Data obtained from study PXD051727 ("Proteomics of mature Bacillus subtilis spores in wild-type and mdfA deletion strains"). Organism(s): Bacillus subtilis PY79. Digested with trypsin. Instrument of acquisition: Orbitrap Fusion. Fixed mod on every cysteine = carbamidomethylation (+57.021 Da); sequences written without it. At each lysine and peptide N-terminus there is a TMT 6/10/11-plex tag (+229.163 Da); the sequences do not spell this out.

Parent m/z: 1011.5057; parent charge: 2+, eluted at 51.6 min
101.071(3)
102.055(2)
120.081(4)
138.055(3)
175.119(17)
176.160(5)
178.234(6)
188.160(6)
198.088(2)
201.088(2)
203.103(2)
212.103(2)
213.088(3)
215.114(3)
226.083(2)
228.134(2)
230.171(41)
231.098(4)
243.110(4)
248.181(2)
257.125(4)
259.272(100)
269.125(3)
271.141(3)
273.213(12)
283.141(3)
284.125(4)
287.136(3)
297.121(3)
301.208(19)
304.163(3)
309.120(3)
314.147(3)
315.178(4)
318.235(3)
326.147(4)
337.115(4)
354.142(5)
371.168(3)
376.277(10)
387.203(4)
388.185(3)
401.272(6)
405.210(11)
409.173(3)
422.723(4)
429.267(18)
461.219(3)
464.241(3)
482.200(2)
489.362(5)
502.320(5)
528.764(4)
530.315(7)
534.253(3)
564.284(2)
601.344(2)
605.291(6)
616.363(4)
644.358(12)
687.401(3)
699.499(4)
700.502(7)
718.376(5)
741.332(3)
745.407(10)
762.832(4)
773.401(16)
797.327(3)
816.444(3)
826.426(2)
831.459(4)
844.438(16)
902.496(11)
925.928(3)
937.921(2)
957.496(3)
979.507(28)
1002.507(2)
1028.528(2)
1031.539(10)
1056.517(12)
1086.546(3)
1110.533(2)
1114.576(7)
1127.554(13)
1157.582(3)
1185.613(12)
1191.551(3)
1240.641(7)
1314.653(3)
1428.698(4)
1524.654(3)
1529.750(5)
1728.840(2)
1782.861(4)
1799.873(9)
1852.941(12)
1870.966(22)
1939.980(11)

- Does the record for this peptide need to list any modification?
  Yes. To be listed: oxidation on M7.

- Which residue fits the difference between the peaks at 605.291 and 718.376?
  They sit 113.085 apart, and that matches leucine or isoleucine (L/I) (residue mass 113.084).

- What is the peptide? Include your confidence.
  AQTNEAM(ox)EALIAETER
Match confidence: very strong
Also possible: n/a

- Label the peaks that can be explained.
  101.071 -> immonium Q; 102.055 -> immonium E; 175.119 -> y1+; 230.171 -> whole tag; 273.213 -> a1+; 287.136 -> y2-NH3+; 301.208 -> b1+; 304.163 -> y2+; 387.203 -> y3-H2O+; 388.185 -> y3-NH3+; 401.272 -> a2+; 405.210 -> y3+; 429.267 -> b2+; 502.320 -> a3+; 530.315 -> b3+; 534.253 -> y4+; 605.291 -> y5+; 616.363 -> a4+; 644.358 -> b4+; 718.376 -> y6+; 745.407 -> a5+; 773.401 -> b5+; 816.444 -> a6+; 826.426 -> b6-H2O+; 831.459 -> y7+; 844.438 -> b6+; 902.496 -> y8+; 979.507 -> p-CH4SO++; 1002.507 -> p-H2O++; 1031.539 -> y9+; 1056.517 -> b8-CH4SO+; 1114.576 -> y10-CH4SO+; 1127.554 -> b9-CH4SO+; 1185.613 -> y11-CH4SO+; 1191.551 -> b9+; 1240.641 -> b10-CH4SO+; 1314.653 -> y12-CH4SO+; 1428.698 -> y13-CH4SO+; 1529.750 -> y14-CH4SO+

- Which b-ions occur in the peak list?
  b1, b2, b3, b4, b5, b6 and b9.

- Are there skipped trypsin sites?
  None were missed.